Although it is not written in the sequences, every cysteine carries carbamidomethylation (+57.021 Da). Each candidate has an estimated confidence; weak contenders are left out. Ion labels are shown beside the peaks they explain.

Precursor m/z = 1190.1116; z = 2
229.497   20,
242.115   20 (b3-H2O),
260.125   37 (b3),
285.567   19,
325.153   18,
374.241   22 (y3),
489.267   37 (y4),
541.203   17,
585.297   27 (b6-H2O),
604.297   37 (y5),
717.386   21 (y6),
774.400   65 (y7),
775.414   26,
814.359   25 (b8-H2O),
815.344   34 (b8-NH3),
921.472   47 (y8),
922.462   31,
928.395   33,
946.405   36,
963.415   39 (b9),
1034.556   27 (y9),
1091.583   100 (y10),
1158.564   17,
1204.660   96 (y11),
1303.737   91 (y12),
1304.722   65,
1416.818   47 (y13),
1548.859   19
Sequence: TGTLTEDNMIVLGLFGLDDNLK (firm)
Mods: none
Molecular formula: C104H171N25O36S
Explained intensity: 72%
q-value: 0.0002

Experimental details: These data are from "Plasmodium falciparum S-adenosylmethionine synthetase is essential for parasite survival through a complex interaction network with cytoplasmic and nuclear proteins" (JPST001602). The sample: organism: Plasmodium falciparum; strain: NF54; extract: streptavidin pull-down of biotinylated proteins; method: nanoLC-MS/MS Orbitrap Exploris 480 DDA positive mode. The digesting enzyme was trypsin. The experiment used HCD for fragmentation.